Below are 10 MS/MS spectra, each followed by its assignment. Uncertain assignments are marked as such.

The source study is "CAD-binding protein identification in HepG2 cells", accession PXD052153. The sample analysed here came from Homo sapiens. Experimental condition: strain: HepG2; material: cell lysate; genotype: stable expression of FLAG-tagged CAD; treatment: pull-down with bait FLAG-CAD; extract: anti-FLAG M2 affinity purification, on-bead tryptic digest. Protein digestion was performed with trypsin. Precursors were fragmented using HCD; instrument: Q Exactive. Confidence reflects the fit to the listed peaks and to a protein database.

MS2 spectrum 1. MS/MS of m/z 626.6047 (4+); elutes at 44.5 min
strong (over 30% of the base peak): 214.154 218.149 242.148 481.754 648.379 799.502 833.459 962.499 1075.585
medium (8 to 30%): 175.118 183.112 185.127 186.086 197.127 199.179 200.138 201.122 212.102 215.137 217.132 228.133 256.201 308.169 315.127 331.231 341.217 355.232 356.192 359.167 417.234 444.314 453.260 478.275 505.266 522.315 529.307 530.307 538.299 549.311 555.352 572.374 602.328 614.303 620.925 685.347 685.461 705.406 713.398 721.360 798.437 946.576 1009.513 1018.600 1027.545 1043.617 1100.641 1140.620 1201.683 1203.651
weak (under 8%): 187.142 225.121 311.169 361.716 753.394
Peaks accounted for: 962.499 [b9] | 481.754 [b9++] | 242.148 [b2] | 214.154 [a2] | 648.379 [b6] | 833.459 [b8] | 799.502 [y7] | 218.149 [y2] | 1075.585 [b10] | 549.311 [b5] | 685.461 [y6] | 522.315 [y9++] | 1100.641 [y10] | 572.374 [y5] | 200.138 [y2-H2O] | 444.314 [y4] | 1043.617 [y9] | 1203.651 [b11] | 478.275 [b4] | 417.234 [b8++] | 946.576 [y8] | 331.231 [y3] | 1201.683 [y11] | 705.406 [b7] | 359.167 [int. PFN] | 228.133 [int. QV] | 602.328 [b11++] | 201.122 [y2-NH3] | 555.352 [y5-NH3] | 538.299 [b10++] | 355.232 [int. LQL] | 356.192 [int. NLQ] | 315.127 [int. GQE] | 308.169 [int. VHA] | 186.086 [int. GQ] | 185.127 [int. IA] | 341.217 [b3] | 713.398 [int. PFNLQL]
Candidate: (cam)-AIVHAVGQELQVTGPFNLQLIAK
Confidence: 0.70
Could also be: anything else (confidence 0.30)

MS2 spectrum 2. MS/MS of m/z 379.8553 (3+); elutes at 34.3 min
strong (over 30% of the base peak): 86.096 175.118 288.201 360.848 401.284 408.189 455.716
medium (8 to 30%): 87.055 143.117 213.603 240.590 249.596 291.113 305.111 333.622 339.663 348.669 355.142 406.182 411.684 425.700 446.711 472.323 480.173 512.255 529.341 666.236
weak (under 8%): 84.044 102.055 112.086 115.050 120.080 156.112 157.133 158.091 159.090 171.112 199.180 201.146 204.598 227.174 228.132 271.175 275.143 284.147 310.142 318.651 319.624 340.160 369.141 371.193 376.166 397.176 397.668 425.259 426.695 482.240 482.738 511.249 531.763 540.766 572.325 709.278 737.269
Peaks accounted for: 86.096 [L/I immonium] | 455.716 [y8++] | 288.201 [y2] | 175.118 [y1] | 360.848 [y10+++] | 401.284 [y3] | 143.117 [int. GI-CO] | 406.182 [y7++] | 480.173 [b5] | 87.055 [a2] | 529.341 [y5] | 446.711 [y8-H2O++] | 512.255 [y9++] | 472.323 [y4] | 666.236 [b7] | 115.050 [b2] | 271.175 [y2-NH3] | 540.766 [y10++] | 397.668 [y7-NH3++] | 102.055 [E immonium] | 112.086 [R-NH3 immonium] | 371.193 [int. EGAL] | 737.269 [b8] | 158.091 [y1-NH3] | 397.176 [y7-H2O++] | 84.044 [E-H2O immonium] | 709.278 [a8] | 228.132 [b3] | 199.180 [int. LL-CO] | 227.174 [int. LL] | 171.112 [int. GI] | 201.146 [y3++] | 531.763 [y10-H2O++]
Candidate: GGIVDEGALLR + a calcium ion in place of two protons (+37.947 Da) (site open)
Confidence: 0.90

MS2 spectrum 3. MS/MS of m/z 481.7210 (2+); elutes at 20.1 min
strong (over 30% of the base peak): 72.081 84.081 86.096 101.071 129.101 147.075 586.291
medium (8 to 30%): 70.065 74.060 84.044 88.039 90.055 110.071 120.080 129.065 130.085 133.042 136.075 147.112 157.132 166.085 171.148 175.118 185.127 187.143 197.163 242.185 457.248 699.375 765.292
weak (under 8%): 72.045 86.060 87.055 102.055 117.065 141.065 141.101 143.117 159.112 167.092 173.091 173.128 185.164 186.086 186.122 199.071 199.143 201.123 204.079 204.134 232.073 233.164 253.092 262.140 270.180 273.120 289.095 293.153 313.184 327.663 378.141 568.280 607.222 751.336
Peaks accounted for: 86.096 [L/I immonium] | 101.071 [Q immonium] | 147.075 [y2] | 157.132 [a2] | 90.055 [y1] | 84.044 [Q-NH3 immonium] | 129.065 [y2-H2O] | 185.127 [b2] | 133.042 [C(cam) immonium] | 378.141 [y4] | 313.184 [b3] | 273.120 [int. QSG] | 72.045 [y1-H2O] | 289.095 [int. C(cam)AG]
Candidate: ALQSGQC(cam)AGA
Confidence: 0.80
Could also be: anything else (confidence 0.20)

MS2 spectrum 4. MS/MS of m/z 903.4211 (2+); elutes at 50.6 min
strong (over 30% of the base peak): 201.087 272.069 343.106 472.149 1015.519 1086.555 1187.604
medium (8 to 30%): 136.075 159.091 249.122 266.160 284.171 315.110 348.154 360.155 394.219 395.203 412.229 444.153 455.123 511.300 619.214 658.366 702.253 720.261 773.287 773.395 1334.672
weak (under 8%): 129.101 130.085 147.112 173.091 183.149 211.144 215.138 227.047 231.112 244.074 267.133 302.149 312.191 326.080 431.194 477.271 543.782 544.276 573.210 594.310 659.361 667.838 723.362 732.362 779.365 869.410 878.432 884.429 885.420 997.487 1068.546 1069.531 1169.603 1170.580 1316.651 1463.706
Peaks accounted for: 343.106 [b3] | 472.149 [b4] | 272.069 [b2] | 1187.604 [y10] | 201.087 [int. AE] | 1086.555 [y9] | 1015.519 [y8] | 284.171 [y2] | 702.253 [b6-H2O] | 1334.672 [y11] | 773.395 [y6] | 658.366 [y5] | 412.229 [y3] | 773.287 [b7-H2O] | 619.214 [b5] | 394.219 [y3-H2O] | 455.123 [b4-NH3] | 720.261 [b6] | 266.160 [y2-H2O] | 249.122 [int. FT] | 444.153 [a4] | 511.300 [y4] | 395.203 [y3-NH3] | 348.154 [int. AEF] | 315.110 [a3] | 244.074 [a2] | 594.310 [y10++] | 147.112 [y1] | 884.429 [y7-H2O] | 1169.603 [y10-H2O] | 667.838 [y11++] | 326.080 [b3-NH3] | 1170.580 [y10-NH3] | 1068.546 [y9-H2O] | 129.101 [y1-H2O] | 1463.706 [y12] | 1069.531 [y9-NH3] | 732.362 [y12++] | 1316.651 [y11-H2O] | 543.782 [y9++] | 130.085 [y1-NH3] | 231.112 [int. FT-H2O] | 723.362 [y12-H2O++] | 173.091 [int. TA]
Candidate: C(cam)Q(-nh3)AEFTALEDFVQHK
Confidence: 0.40
Could also be: anything else (confidence 0.60)

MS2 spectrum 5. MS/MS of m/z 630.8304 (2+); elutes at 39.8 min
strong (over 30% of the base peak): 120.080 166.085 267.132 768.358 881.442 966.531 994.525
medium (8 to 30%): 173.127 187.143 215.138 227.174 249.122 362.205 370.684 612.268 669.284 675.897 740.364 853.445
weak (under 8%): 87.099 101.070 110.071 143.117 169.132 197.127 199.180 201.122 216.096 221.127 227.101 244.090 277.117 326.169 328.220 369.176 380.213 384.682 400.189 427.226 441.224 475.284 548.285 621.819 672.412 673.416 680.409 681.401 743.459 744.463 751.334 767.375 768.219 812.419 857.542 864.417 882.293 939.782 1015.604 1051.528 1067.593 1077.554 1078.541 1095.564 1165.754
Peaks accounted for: 881.442 [b8] | 267.132 [y2] | 768.358 [b7] | 994.525 [b9] | 166.085 [y1] | 966.531 [a9] | 120.080 [F immonium] | 215.138 [int. LT] | 853.445 [a8] | 612.268 [b5] | 740.364 [a7] | 249.122 [y2-H2O] | 187.143 [int. LT-CO] | 362.205 [y3-H2O] | 669.284 [b6] | 227.174 [int. LL] | 197.127 [int. LT-H2O] | 400.189 [b3] | 384.682 [b7++] | 216.096 [a2] | 328.220 [int. LLT] | 548.285 [b10++] | 244.090 [b2] | 621.819 [p-H2O++] | 441.224 [b8++] | 199.180 [int. LL-CO] | 864.417 [b8-NH3] | 1095.564 [b10] | 1077.554 [b10-H2O] | 369.176 [int. PDGV] | 751.334 [b7-NH3] | 1078.541 [b10-NH3] | 475.284 [y4-H2O] | 380.213 [y3]
Candidate: NERPDGVLLTF
Confidence: 0.99
Error: -3.8 ppm; Intensity explained: 83%; Backbone bonds with an ion: 8 of 10

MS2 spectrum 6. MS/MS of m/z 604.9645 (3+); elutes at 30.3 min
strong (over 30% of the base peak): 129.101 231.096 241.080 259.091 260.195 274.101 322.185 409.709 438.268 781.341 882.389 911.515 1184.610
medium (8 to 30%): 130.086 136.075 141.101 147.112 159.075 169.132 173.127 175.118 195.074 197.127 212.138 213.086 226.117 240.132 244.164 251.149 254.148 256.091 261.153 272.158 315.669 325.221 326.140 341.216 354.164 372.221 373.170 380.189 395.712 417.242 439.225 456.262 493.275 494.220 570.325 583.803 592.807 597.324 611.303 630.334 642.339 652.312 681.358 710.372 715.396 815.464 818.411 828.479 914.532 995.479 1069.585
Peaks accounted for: 322.185 [y2] | 882.389 [y7] | 409.709 [b7++] | 781.341 [y6] | 681.358 [b6] | 995.479 [y8] | 818.411 [b7] | 493.275 [int. HLLE] | 326.140 [b3] | 175.118 [y1] | 380.189 [int. LEH] | 439.225 [b4]
Candidate: STHLLEHITTNEDFR
Confidence: 0.99
Error: -4.7 ppm; Intensity explained: 27%; Backbone bonds with an ion: 8 of 14

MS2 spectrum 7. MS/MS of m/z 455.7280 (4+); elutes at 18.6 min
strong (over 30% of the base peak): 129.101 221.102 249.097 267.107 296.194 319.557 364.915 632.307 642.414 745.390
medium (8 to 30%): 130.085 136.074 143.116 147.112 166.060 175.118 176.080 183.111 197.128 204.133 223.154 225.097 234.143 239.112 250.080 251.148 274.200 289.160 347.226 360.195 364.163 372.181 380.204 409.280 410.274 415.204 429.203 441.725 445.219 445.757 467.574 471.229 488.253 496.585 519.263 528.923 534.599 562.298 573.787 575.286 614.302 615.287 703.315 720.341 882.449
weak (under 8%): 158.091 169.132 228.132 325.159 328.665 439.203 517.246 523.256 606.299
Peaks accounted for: 632.307 [y6] | 745.390 [y7] | 360.195 [y3] | 575.286 [y5] | 175.118 [y1] | 441.725 [y8++] | 882.449 [y8] | 372.181 [b3] | 289.160 [y2] | 471.229 [y4-NH3] | 488.253 [y4] | 614.302 [y6-H2O] | 143.116 [a1] | 158.091 [y1-NH3]
Candidate: (cam)-LNSHMNALHLGSQANR
Confidence: 0.35
Could also be: LNSH(cam)MNALHLGSQANR (confidence 0.15); anything else (confidence 0.50)

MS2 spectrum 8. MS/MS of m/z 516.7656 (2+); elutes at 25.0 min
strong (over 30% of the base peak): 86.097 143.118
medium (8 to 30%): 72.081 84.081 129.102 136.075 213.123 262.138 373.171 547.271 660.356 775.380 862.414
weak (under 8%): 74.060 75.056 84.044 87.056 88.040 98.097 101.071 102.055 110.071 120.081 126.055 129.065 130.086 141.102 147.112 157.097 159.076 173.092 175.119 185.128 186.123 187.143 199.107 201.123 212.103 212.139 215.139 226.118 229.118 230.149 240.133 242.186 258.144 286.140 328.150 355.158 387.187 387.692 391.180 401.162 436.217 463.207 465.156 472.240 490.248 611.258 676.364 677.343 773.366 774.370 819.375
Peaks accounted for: 143.118 [a1] | 86.097 [L/I immonium] | 72.081 [V immonium] | 862.414 [y8] | 775.380 [y7] | 373.171 [b3] | 129.102 [y1-H2O] | 547.271 [y5] | 660.356 [y6] | 262.138 [y2] | 84.081 [K-NH3 immonium] | 240.133 [b2-H2O] | 258.144 [b2] | 391.180 [y3] | 147.112 [y1] | 230.149 [a2] | 355.158 [b3-H2O] | 84.044 [E-H2O immonium] | 286.140 [int. DIG] | 130.086 [y1-NH3] | 102.055 [E immonium] | 401.162 [int. GVED] | 88.040 [D immonium] | 201.123 [int. DI-CO] | 472.240 [y4-H2O] | 490.248 [y4] | 157.097 [int. GV] | 229.118 [int. DI]
Candidate: (cam)-LSDIGVEDK
Confidence: 0.90
Error: +3.0 ppm; Intensity explained: 67%; Backbone bonds with an ion: 8 of 8

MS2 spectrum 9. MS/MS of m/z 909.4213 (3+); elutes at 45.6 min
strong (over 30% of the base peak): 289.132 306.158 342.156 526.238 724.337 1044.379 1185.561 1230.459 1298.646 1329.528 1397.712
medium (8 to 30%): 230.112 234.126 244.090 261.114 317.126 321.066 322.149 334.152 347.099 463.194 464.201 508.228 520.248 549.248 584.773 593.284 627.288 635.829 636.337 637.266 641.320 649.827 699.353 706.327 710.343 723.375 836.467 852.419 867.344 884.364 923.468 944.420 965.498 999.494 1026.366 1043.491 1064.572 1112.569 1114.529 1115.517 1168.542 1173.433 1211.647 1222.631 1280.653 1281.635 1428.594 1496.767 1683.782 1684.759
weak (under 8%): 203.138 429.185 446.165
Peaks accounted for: 526.238 [y4] | 1230.459 [y10] | 724.337 [y6] | 1329.528 [y11] | 1298.646 [b12] | 306.158 [a2] | 1397.712 [b13] | 1185.561 [b11] | 342.156 [y2] | 593.284 [b11++] | 884.364 [y7] | 334.152 [b2] | 706.327 [y6-H2O] | 1173.433 [y9] | 1428.594 [y12] | 1043.491 [b9] | 1114.529 [b10] | 944.420 [b8] | 1496.767 [b14] | 627.288 [y5] | 463.194 [b3] | 649.827 [b12++] | 347.099 [int. GEC(cam)] | 322.149 [int. PSH] | 699.353 [b13++] | 321.066 [int. C(cam)C(cam)] | 520.248 [int. PTPSH] | 508.228 [y4-H2O] | 637.266 [b5] | 1280.653 [b12-H2O] | 429.185 [y3] | 446.165 [int. VGEC(cam)]
Candidate: WFESSGIHVAALVVGEC(cam)C(cam)PTPSHW
Confidence: 0.99
Error: +0.1 ppm; Intensity explained: 68%; Backbone bonds with an ion: 17 of 23

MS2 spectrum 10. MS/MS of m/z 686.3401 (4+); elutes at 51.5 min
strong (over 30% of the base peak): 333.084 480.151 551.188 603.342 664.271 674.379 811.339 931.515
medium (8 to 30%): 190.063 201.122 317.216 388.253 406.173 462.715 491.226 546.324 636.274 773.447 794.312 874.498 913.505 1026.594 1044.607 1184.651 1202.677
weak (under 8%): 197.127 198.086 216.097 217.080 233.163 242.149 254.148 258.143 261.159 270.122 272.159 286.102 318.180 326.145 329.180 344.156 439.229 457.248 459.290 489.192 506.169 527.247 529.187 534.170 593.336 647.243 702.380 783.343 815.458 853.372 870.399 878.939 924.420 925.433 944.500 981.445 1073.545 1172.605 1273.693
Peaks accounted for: 551.188 [b4] | 674.379 [y8] | 664.271 [b5] | 603.342 [y7] | 811.339 [b6] | 931.515 [y11] | 480.151 [b3] | 333.084 [b2] | 773.447 [y9] | 913.505 [y11-H2O] | 317.216 [y3] | 388.253 [y4] | 190.063 [a1] | 874.498 [y10] | 201.122 [int. TV] | 1184.651 [y14-H2O] | 546.324 [y6] | 1044.607 [y12] | 636.274 [a5] | 1026.594 [y12-H2O] | 1202.677 [y14] | 981.445 [b8] | 783.343 [a6] | 459.290 [y5] | 198.086 [int. GAS-H2O] | 216.097 [int. GAS] | 254.148 [int. GTL-H2O] | 242.149 [int. LGA] | 344.156 [int. NAGT] | 318.180 [int. FLG] | 233.163 [int. LF-CO] | 1273.693 [y15] | 272.159 [int. GTL] | 261.159 [int. LF] | 329.180 [y8-NH3++] | 258.143 [int. GTV] | 924.420 [b7] | 217.080 [int. SE]
Candidate: (cam)-C(cam)DFALFLGASSENAGTLGTVAGSAAGLK
Confidence: 0.70
Could also be: C(cam)D(cam)FALFLGASSENAGTLGTVAGSAAGLK (confidence 0.05); anything else (confidence 0.25)